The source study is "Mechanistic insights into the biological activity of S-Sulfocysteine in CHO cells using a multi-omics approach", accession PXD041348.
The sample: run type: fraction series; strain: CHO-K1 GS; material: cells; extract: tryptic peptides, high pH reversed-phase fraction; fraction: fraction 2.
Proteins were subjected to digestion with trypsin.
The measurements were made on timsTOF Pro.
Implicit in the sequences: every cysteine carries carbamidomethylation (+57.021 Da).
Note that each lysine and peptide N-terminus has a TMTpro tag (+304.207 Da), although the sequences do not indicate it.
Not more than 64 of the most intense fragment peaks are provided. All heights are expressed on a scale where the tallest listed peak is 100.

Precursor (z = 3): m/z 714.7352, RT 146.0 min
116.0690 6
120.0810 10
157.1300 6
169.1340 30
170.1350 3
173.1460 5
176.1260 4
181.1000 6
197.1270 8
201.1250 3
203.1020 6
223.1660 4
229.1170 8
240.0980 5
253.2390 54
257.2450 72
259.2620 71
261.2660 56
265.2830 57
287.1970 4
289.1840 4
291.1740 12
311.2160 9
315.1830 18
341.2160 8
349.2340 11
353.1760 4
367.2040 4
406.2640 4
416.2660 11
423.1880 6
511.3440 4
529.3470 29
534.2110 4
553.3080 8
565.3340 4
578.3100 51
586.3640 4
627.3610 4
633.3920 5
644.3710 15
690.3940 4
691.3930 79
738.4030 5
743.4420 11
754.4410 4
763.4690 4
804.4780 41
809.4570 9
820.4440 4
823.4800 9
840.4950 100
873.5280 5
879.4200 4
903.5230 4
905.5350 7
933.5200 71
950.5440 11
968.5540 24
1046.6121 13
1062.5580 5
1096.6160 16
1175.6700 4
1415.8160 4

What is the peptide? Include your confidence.
TGDLLEIQQPVDLGALR
Reliability: 0.90

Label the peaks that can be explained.
internal-PV-CO at 169.1340; internal-PV at 197.1270; internal-DL-CO at 201.1250; internal-DL at 229.1170; b1 at 406.2640; y4 at 416.2660; y5 at 529.3470; b3 at 578.3100; y6 at 644.3710; b4 at 691.3930; y7 at 743.4420; b5 at 804.4780; y8-NH3 at 823.4800; y8 at 840.4950; b6 at 933.5200; y9-H2O at 950.5440; y9 at 968.5540; b7 at 1046.6121; y10 at 1096.6160

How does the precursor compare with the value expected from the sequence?
-8.3 ppm, based on a calculated m/z of 714.7412.

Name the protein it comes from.
5-oxoprolinase isoform X1 (Oplah, A0A9J7FH15), residues 274 to 290.

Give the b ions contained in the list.
b1, b3, b4, b5, b6 and b7.